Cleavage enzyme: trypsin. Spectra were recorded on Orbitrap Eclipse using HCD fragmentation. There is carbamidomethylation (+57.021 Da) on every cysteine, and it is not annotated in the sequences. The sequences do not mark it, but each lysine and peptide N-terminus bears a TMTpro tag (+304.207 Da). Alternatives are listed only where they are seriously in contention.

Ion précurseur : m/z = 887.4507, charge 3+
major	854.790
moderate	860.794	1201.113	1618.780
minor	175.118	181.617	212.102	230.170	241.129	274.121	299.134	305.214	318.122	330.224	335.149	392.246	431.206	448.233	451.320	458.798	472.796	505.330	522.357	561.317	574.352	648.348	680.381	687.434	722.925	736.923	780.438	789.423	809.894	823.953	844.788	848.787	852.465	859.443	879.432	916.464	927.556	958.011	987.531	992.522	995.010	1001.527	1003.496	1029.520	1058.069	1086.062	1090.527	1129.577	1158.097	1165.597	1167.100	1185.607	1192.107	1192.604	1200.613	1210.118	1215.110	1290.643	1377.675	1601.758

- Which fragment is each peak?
  175.118 [y1 +R], 335.149 [y2 +C], 448.233 [y3 +L], 561.317 [y4 +I], 648.348 [y5 +S], 859.443 [y7 +PN], 916.464 [y8 +G], 1003.496 [y9 +S], 1090.527 [y10 +S], 1290.643 [y12 +SL], 1377.675 [y13 +S], 1618.780 [y16 +PGS], 809.894 [y16 2+], 995.010 [y19 2+ +LTR], 392.246 [b1 +S], 505.330 [b2 +I], 318.122 [y2-NH3], 431.206 [y3-NH3], 1185.607 [y11-H2O], 1601.758 [y16-NH3], 879.432 [y17-NH3 2+], 1029.520 [y20-H3PO4 2+], 1086.062 [y21-H3PO4 2+], 574.352 [b3-H3PO4], 687.434 [b4-H3PO4], 472.796 [b6-H3PO4 2+], 680.381 [b11-H3PO4 2+], 736.923 [b12-H3PO4 2+], 780.438 [b13-H3PO4 2+], 823.953 [b14-H3PO4 2+], 852.465 [b15-H3PO4 2+], 958.011 [b17-H3PO4 2+], 1001.527 [b18-H3PO4 2+], 1058.069 [b19-H3PO4 2+], 854.790 [parent-H3PO4 3+], 212.102 [int PN], 274.121 [int LC], 299.134 [int PNS], 305.214 [cleaved tag]

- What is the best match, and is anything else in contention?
  #1 SIS[+79.9663]LTRPGSSSLSSGPNSILCR: high

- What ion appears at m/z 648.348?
  Peak at m/z 648.348, assigned y5: the last 5 residues (SILCR), charge 1+.

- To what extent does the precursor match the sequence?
  The calculated m/z equals 887.4515; accordingly, the error equals -0.8 ppm.

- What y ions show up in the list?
  y1, y2, y3, y4, y5, y7, y8, y9, y10, y12, y13, y16 and y19.